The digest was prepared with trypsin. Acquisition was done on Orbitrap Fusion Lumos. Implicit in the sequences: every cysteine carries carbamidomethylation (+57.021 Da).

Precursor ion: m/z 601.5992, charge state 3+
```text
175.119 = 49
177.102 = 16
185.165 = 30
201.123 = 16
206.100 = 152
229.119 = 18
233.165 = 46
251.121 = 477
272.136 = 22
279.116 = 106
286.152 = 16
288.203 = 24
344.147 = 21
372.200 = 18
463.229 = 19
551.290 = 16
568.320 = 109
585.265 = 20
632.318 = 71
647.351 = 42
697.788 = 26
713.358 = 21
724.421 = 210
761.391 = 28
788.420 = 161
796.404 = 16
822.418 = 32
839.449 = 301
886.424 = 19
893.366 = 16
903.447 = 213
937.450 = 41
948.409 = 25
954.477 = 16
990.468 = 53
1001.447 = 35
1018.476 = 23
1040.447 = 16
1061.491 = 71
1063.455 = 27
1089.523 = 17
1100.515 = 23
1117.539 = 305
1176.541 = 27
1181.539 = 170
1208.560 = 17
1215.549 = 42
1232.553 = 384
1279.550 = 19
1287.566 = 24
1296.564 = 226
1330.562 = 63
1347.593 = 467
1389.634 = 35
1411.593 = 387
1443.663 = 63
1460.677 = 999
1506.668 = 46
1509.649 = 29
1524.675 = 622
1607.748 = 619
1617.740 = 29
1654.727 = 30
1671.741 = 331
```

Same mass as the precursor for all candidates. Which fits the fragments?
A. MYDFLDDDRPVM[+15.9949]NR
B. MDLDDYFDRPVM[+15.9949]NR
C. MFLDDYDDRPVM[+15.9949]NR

C, that is, MFLDDYDDRPVM[+15.9949]NR. Tally of matched b and y ions: 6 for A, 5 for B and 11 for C.

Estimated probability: 99%
Fragment matches: 175.12 (y1), 251.12 (a2), 272.14 (y2-NH3), 279.12 (b2), 344.15 (LDD internal), 372.20 (y3-CH4SO), 568.32 (y5-CH4SO), 632.32 (y5), 697.79 (y11-NH3^2), 724.42 (y6-CH4SO), 788.42 (y6), 839.45 (y7-CH4SO), 886.42 (y7-NH3), 903.45 (y7), 954.48 (y8-CH4SO), 1001.45 (y8-NH3), 1018.48 (y8), 1117.54 (y9-CH4SO), 1181.54 (y9), 1296.56 (y10), 1347.59 (y11-CH4SO), 1411.59 (y11), 1460.68 (y12-CH4SO), 1506.67 (y12-H2O), 1524.68 (y12), 1607.75 (y13-CH4SO), 1654.73 (y13-NH3), 1671.74 (y13)